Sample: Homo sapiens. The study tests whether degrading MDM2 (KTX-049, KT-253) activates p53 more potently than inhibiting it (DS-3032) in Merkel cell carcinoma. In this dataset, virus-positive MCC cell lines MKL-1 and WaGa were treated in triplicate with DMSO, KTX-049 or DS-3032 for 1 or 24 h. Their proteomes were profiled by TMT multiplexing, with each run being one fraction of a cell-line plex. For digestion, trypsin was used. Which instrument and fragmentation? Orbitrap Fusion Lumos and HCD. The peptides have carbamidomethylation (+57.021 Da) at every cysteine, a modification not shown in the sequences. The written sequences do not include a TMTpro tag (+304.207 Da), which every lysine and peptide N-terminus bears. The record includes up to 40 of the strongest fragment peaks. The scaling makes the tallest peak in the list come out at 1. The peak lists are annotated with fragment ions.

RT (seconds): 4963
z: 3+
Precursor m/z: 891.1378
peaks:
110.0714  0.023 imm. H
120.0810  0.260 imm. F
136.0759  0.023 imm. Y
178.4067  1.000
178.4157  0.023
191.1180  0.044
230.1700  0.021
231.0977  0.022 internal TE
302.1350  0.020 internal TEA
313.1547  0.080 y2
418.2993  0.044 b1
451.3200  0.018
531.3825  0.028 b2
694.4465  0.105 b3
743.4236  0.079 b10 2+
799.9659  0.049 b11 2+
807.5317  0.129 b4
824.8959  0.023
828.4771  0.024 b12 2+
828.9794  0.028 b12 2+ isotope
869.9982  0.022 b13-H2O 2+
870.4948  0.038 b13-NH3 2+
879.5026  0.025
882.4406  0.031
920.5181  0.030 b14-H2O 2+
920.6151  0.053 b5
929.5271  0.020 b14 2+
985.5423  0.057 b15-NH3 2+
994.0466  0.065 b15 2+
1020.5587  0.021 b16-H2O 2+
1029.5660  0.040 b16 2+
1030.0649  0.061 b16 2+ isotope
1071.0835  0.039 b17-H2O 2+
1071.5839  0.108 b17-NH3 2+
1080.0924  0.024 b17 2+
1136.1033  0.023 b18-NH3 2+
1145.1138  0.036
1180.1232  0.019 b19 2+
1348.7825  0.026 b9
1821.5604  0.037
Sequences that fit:
* ILYLINQGEHLGTTEATEAFF [99%]
PTMs: only the fixed ones
Theoretical neutral mass: 2670.3866 Da
Cleavages seen: 14 of 20
Protein match: Coatomer subunit gamma-1 (COPG1, Q9Y678)
Residues: 51-71